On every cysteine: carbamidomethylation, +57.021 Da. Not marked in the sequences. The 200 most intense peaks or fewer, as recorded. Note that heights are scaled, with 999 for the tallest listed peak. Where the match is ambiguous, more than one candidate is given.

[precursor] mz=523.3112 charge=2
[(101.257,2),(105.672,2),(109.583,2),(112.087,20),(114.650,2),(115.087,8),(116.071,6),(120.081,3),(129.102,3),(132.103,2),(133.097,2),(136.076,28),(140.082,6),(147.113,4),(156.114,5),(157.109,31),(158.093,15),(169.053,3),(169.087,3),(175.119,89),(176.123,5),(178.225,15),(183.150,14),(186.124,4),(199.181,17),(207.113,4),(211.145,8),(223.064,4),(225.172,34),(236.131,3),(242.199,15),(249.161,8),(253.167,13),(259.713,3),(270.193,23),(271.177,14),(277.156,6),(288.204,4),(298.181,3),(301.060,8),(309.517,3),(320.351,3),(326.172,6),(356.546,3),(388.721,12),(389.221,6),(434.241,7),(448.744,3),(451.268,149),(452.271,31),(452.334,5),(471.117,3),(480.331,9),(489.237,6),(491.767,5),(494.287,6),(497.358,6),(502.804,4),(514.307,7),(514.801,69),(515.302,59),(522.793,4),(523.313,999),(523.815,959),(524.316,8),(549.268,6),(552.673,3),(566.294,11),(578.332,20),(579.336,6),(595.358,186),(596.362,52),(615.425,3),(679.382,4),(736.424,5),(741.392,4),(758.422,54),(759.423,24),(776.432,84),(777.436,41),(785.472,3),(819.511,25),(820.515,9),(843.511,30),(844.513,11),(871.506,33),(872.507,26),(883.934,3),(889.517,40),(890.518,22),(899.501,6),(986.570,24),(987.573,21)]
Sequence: RLPIDYLR
ID confidence: 0.99
Not ruled out: n/a
Chemical formula: C48H80N14O12 | Intensity explained: 92% | Bonds covered: 7 of 7 | From protein: non-specific serine/threonine protein kinase (PBANKA_0401100, A0A509ADR3) | Organism: Plasmodium berghei
Explained peaks: 523.313: prec²⁺; 523.815: prec²⁺ iso1; 595.358: b5; 451.268: y3; 175.119: y1; 776.432: y6; 514.801: prec-NH3²⁺; 515.302: prec-NH3²⁺ iso1; 758.422: b6; 596.362: b5 iso1; 777.436: y6 iso1; 889.517: y7; 871.506: b7; 157.109: y1-H2O; 452.271: y3 iso1; 843.511: a7; 136.076: Imm-Y; 872.507: b7 iso1; 759.423: b6 iso1; 270.193: b2; 890.518: y7 iso1; 578.332: b5-NH3; 112.087: Imm-R-NH3; 242.199: a2; 158.093: y1-NH3; 183.150: internal LP-CO; 271.177: y2-NH3; 253.167: b2-NH3; 388.721: y6²⁺; 844.513: a7 iso1; 566.294: y4; 480.331: b4; 249.161: internal YL-CO; 524.316: prec²⁺ iso2; 211.145: internal LP; 514.307: prec-H2O²⁺; 434.241: y3-NH3; 489.237: internal PIDY; 579.336: b5-NH3 iso1; 277.156: internal YL; 549.268: y4-NH3; 326.172: internal PID; 389.221: y6²⁺ iso1; 176.123: y1 iso1; 452.334: a4; 288.204: y2; 679.382: y5; 741.392: b6-NH3; 298.181: b5²⁺

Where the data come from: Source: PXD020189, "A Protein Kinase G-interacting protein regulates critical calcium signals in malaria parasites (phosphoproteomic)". Species of origin: Plasmodium berghei ANKA. The study examines how the cGMP-dependent protein kinase PKG controls calcium signals in malaria parasites through its partner protein ICM1. Phosphoproteomic analysis in Plasmodium berghei gametocytes maps a densely phosphorylated ICM1 region whose phosphorylation depends on PKG activity. Conditions of this sample: strain: ANKA. Proteolysis: trypsin. Spectra from Orbitrap Fusion Lumos.